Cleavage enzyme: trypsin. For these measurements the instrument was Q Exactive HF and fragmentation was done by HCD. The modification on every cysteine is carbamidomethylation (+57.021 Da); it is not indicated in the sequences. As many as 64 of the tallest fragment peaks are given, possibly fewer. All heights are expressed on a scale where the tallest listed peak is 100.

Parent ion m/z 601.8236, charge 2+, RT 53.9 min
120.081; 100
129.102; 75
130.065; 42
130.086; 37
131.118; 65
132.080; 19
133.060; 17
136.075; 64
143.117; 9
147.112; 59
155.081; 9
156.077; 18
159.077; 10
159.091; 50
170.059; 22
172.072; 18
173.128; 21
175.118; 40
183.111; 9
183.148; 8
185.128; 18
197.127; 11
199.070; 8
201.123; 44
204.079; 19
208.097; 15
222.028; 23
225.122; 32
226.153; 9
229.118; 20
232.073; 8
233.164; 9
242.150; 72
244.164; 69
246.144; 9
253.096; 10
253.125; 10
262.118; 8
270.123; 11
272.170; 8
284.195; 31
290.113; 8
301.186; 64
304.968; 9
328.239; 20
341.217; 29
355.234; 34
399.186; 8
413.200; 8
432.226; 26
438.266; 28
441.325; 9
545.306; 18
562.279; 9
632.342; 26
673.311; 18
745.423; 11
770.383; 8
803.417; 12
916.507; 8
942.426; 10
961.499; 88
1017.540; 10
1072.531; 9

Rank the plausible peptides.
LQSELSLMGPK
Estimated confidence: secure
Alternatives: none close

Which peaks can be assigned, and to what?
129.102 y1-H2O | 130.086 y1-NH3 | 147.112 y1 | 225.122 b2-NH3 | 226.153 y2-H2O | 242.150 b2 | 244.164 y2 | 301.186 y3 | 432.226 y4 | 545.306 y5 | 632.342 y6 | 745.423 y7 | 961.499 y9 | 1072.531 y10-NH3

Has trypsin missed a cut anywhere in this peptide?
Missed sites: 0.

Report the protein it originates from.
Pericentrin (Pcnt, P48725), residues 1474 to 1484.